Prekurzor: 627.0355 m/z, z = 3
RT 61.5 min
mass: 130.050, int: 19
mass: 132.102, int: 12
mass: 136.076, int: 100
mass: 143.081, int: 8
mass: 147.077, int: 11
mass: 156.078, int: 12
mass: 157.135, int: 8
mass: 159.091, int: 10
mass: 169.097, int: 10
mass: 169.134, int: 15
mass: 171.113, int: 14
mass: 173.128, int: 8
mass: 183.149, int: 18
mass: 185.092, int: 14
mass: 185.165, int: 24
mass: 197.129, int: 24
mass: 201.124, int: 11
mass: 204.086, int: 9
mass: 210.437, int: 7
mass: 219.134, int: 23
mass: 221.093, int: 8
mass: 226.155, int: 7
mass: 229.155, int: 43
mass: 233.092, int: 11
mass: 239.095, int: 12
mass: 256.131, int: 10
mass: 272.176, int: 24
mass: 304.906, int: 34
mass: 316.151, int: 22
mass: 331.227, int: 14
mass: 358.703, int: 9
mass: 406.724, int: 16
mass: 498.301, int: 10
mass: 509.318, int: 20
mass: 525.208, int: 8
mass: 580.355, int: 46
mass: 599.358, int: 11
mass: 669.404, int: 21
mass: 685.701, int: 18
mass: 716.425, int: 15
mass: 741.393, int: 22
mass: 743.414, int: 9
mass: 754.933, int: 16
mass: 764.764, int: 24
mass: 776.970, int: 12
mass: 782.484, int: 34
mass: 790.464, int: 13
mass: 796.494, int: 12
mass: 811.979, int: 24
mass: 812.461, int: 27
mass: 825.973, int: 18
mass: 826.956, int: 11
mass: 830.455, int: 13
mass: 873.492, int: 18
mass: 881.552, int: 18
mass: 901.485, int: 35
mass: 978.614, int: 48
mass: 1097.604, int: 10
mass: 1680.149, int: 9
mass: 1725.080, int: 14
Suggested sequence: RAAPLAYSAPVLAARAAPL
Match probability: 0.99
Mods: none | Precursor error: +0.4 ppm | Bonds covered: 12 of 18 | From protein: Larval cuticle protein A2B (HERILL_LOCUS6310, A0A7R8YT67) | Position in protein: 58-76 | Taxon: Hermetia illucens | Observed mass: 1878.085 Da
Fragment ions: y1 at 132.102 | y2 at 229.155 | y7 at 669.404 | y8 at 782.484 | y9 at 881.552 | y10 at 978.614 | b5 at 509.318 | b6 at 580.355 | b7 at 743.414 | b8 at 830.455 | b9 at 901.485 | b11 at 1097.604 | b15²⁺ at 754.933 | b16²⁺ at 790.464 | b17²⁺ at 825.973 | b8-H2O²⁺ at 406.724 | a9 at 873.492 | internal AA at 143.081 | internal AP at 169.097 | internal PV-CO at 169.134 | internal PV at 197.129 | imm. Y at 136.076

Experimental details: In terms of species, the sample is from Hermetia illucens. Sample details: material: whole larvae; time: fifth-instar larvae, 24 h after challenge; treatment: untreated control; extract: 8 M urea lysate, ultrafiltration filtrate (peptides). The workflow contained no protease digestion step. Fragmentation: HCD; instrument: Q Exactive HF-X.